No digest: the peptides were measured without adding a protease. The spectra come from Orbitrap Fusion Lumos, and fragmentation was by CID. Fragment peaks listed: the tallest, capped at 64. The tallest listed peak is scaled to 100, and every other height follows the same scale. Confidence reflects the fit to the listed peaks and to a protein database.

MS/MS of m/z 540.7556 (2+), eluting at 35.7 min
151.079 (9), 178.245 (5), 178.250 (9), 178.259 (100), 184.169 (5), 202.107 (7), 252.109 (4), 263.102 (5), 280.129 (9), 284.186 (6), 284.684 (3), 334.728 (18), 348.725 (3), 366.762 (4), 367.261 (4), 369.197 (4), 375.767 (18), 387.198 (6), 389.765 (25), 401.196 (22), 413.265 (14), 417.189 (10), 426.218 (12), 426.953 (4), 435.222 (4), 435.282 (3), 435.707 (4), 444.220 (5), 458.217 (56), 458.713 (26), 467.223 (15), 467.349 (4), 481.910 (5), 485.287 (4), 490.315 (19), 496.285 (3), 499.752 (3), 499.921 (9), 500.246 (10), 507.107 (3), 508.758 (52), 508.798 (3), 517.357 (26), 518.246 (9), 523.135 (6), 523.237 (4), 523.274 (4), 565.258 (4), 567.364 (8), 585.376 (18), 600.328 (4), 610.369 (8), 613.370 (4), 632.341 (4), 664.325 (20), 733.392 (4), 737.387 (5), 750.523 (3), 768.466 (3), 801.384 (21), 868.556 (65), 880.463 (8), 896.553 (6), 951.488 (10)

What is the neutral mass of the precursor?
That works out to 1079.497 Da: (m/z − 1.00728) × 2.

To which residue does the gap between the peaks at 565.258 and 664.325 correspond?
They sit 99.067 apart, and that matches valine (V) (residue mass 99.068).

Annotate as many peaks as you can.
- 263.102: y2-17
- 280.129: y2
- 401.196: b7^2
- 417.189: y3
- 458.217: b8^2
- 508.758: precursor-64^2
- 565.258: b5
- 600.328: b6-64
- 664.325: b6
- 737.387: b7-64
- 801.384: b7

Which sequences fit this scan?
GRM(ox)GFVHNF, 99%

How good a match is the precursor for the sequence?
The calculated m/z is 540.7558, so the error is -0.4 ppm.

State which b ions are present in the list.
b5, b6, b7 and b8.

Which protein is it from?
RAS guanyl-releasing protein 2 (RASGRP2, Q7LDG7), residues 493 to 501.